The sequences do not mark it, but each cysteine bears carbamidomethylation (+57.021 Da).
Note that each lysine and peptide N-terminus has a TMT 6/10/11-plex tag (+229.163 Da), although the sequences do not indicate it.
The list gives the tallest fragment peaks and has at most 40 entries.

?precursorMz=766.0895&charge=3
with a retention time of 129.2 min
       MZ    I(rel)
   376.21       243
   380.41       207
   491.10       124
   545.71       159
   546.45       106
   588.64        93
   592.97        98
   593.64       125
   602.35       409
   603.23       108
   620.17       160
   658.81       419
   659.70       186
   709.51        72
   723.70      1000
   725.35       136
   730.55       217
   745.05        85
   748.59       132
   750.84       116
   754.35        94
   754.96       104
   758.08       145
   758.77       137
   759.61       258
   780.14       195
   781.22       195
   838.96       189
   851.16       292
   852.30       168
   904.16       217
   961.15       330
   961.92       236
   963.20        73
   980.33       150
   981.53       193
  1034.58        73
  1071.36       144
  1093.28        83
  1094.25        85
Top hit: KGDMVTILEACEDK - 0.99
PTMs: only the fixed ones | Elemental formula: C90[13C]12H173N20[15N]3O31S2 | Share of listed intensity explained: 57% | Bond coverage: 9 of 13 | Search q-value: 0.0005 | Measured neutral mass: 2295.247 Da
Ion assignments: y1 (376.21), b3(2+) (380.41), y2 (491.10), b6(2+) (545.71), b7(2+) (602.35), y3 (620.17), b8(2+) (658.81), b9(2+) (723.70), b10(2+) (758.77), y4 (780.14), b11(2+) (838.96), y5 (851.16), y5 isotope (852.30), b13(2+) (961.15), y6-NH3 (963.20), y6 (980.33), y7 (1093.28)

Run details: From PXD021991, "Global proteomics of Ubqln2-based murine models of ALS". Species listed for the study: Homo sapiens and Mus musculus. Experimental condition: material: hippocampus; tmt channels: Ubqln2 knockout and wild type littermates mixed; method: TMT10-plex SPS-MS3, Orbitrap Fusion; fraction: 8. The peptides result from digestion with trypsin. The fragments were produced by CID. Low-resolution MS/MS; allow 0.5 m/z on fragment masses.